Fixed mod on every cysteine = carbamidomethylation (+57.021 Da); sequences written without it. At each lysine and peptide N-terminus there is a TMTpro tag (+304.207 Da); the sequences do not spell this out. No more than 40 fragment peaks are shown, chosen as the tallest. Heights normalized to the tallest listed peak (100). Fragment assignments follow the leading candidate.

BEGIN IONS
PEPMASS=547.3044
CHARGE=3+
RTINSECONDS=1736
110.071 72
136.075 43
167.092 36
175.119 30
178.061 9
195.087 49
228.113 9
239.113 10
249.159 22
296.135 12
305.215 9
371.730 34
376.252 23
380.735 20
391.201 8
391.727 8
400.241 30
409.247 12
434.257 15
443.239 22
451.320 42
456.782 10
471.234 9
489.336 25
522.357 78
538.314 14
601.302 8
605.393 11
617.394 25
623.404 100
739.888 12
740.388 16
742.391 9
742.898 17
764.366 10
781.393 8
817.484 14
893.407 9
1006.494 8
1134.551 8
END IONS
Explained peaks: y1 = 175.119; y6 = 781.393; y6^2 = 391.201; b1 = 376.252; b2 = 489.336; b3 = 617.394; y5-17 = 601.302; y6-17 = 764.366; y7-17 = 893.407; y8-17 = 1006.494; y9-17 = 1134.551; Imm-Y = 136.075; whole tag = 305.215
Best hit: AIQLEYSEARR (probable)
PTMs: only the fixed ones
Theoretical neutral mass: 1638.9014 Da
Error: -6.1 ppm
Matched intensity: 23%
Bonds covered: 5 of 10
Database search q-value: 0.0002
Protein's organism: Homo sapiens
Precursor neutral mass: 1638.891 Da

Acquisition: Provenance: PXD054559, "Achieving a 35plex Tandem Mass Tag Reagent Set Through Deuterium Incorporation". Sample species: Homo sapiens. The sample: material: cells. Peptides were generated by digestion with trypsin. These are HCD spectra.